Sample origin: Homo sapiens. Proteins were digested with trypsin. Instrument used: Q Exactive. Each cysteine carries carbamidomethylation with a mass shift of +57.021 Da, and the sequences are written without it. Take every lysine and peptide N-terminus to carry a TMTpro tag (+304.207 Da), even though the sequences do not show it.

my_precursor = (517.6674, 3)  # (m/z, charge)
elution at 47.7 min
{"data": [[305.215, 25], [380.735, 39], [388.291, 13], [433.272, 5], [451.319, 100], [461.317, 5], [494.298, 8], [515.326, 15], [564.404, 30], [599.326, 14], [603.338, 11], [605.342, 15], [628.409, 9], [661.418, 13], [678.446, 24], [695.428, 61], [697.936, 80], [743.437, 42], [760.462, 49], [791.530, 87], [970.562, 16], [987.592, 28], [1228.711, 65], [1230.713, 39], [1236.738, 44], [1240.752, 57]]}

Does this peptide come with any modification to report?
The answer is no.

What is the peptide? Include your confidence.
1. RALDLNLK: confident, 99%

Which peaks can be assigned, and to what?
451.319 y1; 564.404 y2; 678.446 y3; 791.530 y4; 461.317 b1; 760.462 b4; 380.735 b4++; 987.592 b6; 494.298 b6++; 661.418 y3-NH3; 515.326 b2-NH3; 628.409 b3-NH3; 743.437 b4-NH3; 970.562 b6-NH3; 305.215 cleaved tag

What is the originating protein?
Cytochrome b-c1 complex subunit 7 (UQCRB, P14927), residues 65 to 72.

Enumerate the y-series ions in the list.
y1, y2, y3 and y4.

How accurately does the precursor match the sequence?
The deviation from the calculated m/z of 517.6673 is +0.2 ppm.